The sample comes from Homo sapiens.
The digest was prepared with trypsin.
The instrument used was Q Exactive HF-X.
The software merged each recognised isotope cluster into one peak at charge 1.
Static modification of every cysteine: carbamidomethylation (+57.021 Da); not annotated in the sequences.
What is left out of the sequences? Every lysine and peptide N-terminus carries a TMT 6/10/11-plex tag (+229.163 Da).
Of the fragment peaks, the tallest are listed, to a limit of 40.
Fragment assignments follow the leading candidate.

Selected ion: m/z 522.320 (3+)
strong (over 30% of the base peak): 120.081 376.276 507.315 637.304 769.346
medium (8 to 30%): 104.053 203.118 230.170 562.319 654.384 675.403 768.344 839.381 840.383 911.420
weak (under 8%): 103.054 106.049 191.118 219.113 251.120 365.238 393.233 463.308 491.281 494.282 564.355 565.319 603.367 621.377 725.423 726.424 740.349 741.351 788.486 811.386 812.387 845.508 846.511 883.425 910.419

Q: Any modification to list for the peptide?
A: No, none.

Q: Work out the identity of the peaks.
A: 376.276 = y1, 463.308 = y2, 564.355 = y3, 621.377 = y4, 491.281 = b2, 562.319 = b3, 675.403 = b4, 788.486 = b5, 845.508 = b6, 603.367 = y4-H2O, 120.081 = F immonium, 230.170 = cleaved tag

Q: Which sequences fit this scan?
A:
1. NFALLGVGTSK - 0.99